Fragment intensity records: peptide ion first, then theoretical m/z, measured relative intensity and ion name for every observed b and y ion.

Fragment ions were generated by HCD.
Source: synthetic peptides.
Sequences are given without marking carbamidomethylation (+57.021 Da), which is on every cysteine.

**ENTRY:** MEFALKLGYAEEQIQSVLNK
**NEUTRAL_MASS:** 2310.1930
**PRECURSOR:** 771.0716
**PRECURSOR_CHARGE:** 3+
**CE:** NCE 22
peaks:
* 147.113  14% <y1>
* 261.090  86% <b2>
* 261.156  40% <y2>
* 344.703  4% <y6++>
* 374.240  45% <y3>
* 401.245  11% <y7++>
* 408.159  19% <b3>
* 465.274  11% <y8++>
* 473.308  17% <y4>
* 479.196  18% <b4>
* 527.276  2% <b9++>
* 529.796  11% <y9++>
* 560.340  54% <y5>
* 562.794  4% <b10++>
* 592.280  22% <b5>
* 594.317  8% <y10++>
* 627.315  17% <b11++>
* 629.836  6% <y11++>
* 688.399  100% <y6>
* 691.837  26% <b12++>
* 711.367  6% <y12++>
* 720.375  7% <b6>
* 739.878  3% <y13++>
* 755.866  62% <b13++>
* 796.420  8% <y14++>
* 801.483  55% <y7>
* 812.408  35% <b14++>
* 833.459  9% <b7>
* 860.467  15% <y15++>
* 876.437  19% <b15++>
* 890.480  8% <b8>
* 917.009  20% <y16++>
* 919.953  10% <b16++>
* 929.541  31% <y8>
* 952.528  25% <y17++>
* 969.487  9% <b17++>
* 1026.062  98% <y18++>
* 1053.544  9% <b9>
* 1058.584  18% <y9>
* 1083.051  5% <b19++>
* 1090.583  15% <y19++>
* 1124.581  10% <b10>
* 1187.627  8% <y10>
* 1253.623  12% <b11>
* 1258.664  3% <y11>
* 1382.666  10% <b12>
* 1478.749  1% <y13>
* 1510.725  5% <b13>
* 1623.809  3% <b14>
END

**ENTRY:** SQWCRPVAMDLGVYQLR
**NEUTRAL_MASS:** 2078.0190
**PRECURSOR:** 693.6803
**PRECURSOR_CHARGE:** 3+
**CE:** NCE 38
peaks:
* 175.119  42% <y1>
* 216.098  52% <b2>
* 288.203  11% <y2>
* 359.658  2% <b5++>
* 402.177  6% <b3>
* 408.185  2% <b6++>
* 416.262  13% <y3>
* 457.719  2% <b7++>
* 493.237  3% <b8++>
* 579.325  57% <y4>
* 678.393  23% <y5>
* 735.415  100% <y6>
* 759.417  3% <y13++>
* 832.390  2% <b14++>
* 839.432  12% <y14++>
* 848.499  50% <y7>
* 914.430  12% <b7>
* 932.471  39% <y15++>
* 963.526  27% <y8>
* 985.467  13% <b8>
* 1094.566  9% <y9>
* 1165.603  9% <y10>
* 1231.535  26% <b10>
* 1361.725  11% <y12>
* 1401.640  2% <b12>
END

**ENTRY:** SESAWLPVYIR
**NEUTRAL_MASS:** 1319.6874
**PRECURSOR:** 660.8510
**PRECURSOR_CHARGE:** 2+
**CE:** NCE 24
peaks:
* 175.119  3% <y1>
* 217.082  19% <b2>
* 288.203  2% <y2>
* 304.114  10% <b3>
* 324.197  1% <y5++>
* 375.151  9% <b4>
* 451.266  3% <y3>
* 473.779  2% <y7++>
* 550.335  2% <y4>
* 552.814  1% <y9++>
* 561.230  10% <b5>
* 647.388  100% <y5>
* 674.314  12% <b6>
* 760.472  43% <y6>
* 771.367  1% <b7>
* 870.436  1% <b8>
* 946.551  42% <y7>
* 1017.588  10% <y8>
* 1104.620  20% <y9>
END

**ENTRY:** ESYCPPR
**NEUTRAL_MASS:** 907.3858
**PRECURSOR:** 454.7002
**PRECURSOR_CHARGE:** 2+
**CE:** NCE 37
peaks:
* 175.119  36% <y1>
* 217.082  3% <b2>
* 265.131  3% <y4++>
* 272.172  16% <y2>
* 369.224  100% <y3>
* 529.255  42% <y4>
* 692.318  18% <y5>
* 779.350  7% <y6>
END

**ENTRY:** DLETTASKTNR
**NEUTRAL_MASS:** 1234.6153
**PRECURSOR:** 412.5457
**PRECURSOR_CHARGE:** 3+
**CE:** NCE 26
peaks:
* 175.119  17% <y1>
* 229.118  11% <b2>
* 303.172  6% <y5++>
* 338.690  7% <y6++>
* 389.214  20% <y7++>
* 390.210  14% <y3>
* 439.738  44% <y8++>
* 504.259  100% <y9++>
* 518.305  5% <y4>
* 605.337  13% <y5>
* 676.374  9% <y6>
* 777.421  5% <y7>
END

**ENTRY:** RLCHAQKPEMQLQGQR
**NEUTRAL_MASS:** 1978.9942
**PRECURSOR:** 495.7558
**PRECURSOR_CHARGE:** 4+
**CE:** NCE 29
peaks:
* 175.119  4% <y1>
* 244.632  1% <y4++>
* 284.145  5% <b4++>
* 301.174  1% <y5++>
* 303.178  1% <y2>
* 319.663  1% <b5++>
* 360.199  14% <y3>
* 383.693  2% <b6++>
* 417.874  3% <b10+++>
* 430.223  3% <b3>
* 447.740  1% <b7++>
* 460.561  5% <b11+++>
* 488.258  21% <y4>
* 495.245  100% <y8++>
* 498.255  4% <b12+++>
* 540.941  1% <b13+++>
* 560.788  3% <b9++>
* 567.282  3% <b4>
* 601.342  13% <y5>
* 607.819  1% <y10++>
* 626.308  5% <b10++>
* 638.319  2% <b5>
* 690.337  12% <b11++>
* 707.367  1% <y12++>
* 729.400  3% <y6>
* 746.879  3% <b12++>
* 766.378  2% <b6>
END

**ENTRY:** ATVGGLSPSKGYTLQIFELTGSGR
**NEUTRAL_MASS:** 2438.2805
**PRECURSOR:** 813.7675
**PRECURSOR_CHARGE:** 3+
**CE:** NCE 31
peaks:
* 173.092  13% <b2>
* 175.119  5% <y1>
* 232.140  5% <y2>
* 239.124  1% <y5++>
* 272.160  2% <b3>
* 319.172  7% <y3>
* 329.182  7% <b4>
* 360.188  1% <y7++>
* 376.194  40% <y4>
* 386.203  4% <b5>
* 433.722  2% <y8++>
* 477.242  48% <y5>
* 490.264  2% <y9++>
* 499.287  6% <b6>
* 554.293  1% <y10++>
* 559.796  1% <b12++>
* 586.320  8% <b7>
* 590.326  44% <y6>
* 610.320  7% <b13++>
* 666.862  7% <b14++>
* 719.368  46% <y7>
* 730.891  14% <b15++>
* 770.404  2% <b9>
* 787.433  5% <b16++>
* 835.449  6% <y15++>
* 860.967  1% <b17++>
* 866.437  100% <y8>
* 878.965  2% <y16++>
* 898.499  1% <b10>
* 927.491  15% <y17++>
* 955.521  3% <b11>
* 971.007  14% <y18++>
* 979.521  43% <y9>
* 1027.549  4% <y19++>
* 1056.060  6% <y20++>
* 1084.571  19% <y21++>
* 1107.579  22% <y10>
* 1118.584  6% <b12>
* 1134.105  4% <y22++>
* 1219.632  8% <b13>
* 1220.663  10% <y11>
* 1321.711  4% <y12>
* 1332.716  7% <b14>
* 1460.774  5% <b15>
* 1484.774  2% <y13>
* 1541.796  5% <y14>
* 1573.858  2% <b16>
END

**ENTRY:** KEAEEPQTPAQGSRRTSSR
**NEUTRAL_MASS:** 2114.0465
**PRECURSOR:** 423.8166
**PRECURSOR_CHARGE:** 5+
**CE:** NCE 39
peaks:
* 175.119  19% <y1>
* 258.145  8% <b2>
* 262.151  3% <y2>
* 302.834  2% <y8+++>
* 303.670  3% <y5++>
* 329.182  10% <b3>
* 345.520  3% <y9+++>
* 349.183  6% <y3>
* 369.199  11% <y10+++>
* 381.720  1% <y6++>
* 401.550  100% <y11+++>
* 435.232  24% <y12+++>
* 450.231  11% <y4>
* 453.747  4% <y8++>
* 458.225  19% <b4>
* 477.919  3% <y13+++>
* 510.269  7% <y14+++>
* 517.776  5% <y9++>
* 541.262  4% <b10++>
* 553.284  10% <y15+++>
* 553.295  10% <y10++>
* 587.267  21% <b5>
* 601.821  11% <y11++>
* 606.332  1% <y5>
* 652.345  2% <y12++>
* 684.320  4% <b6>
* 812.378  2% <b7>
END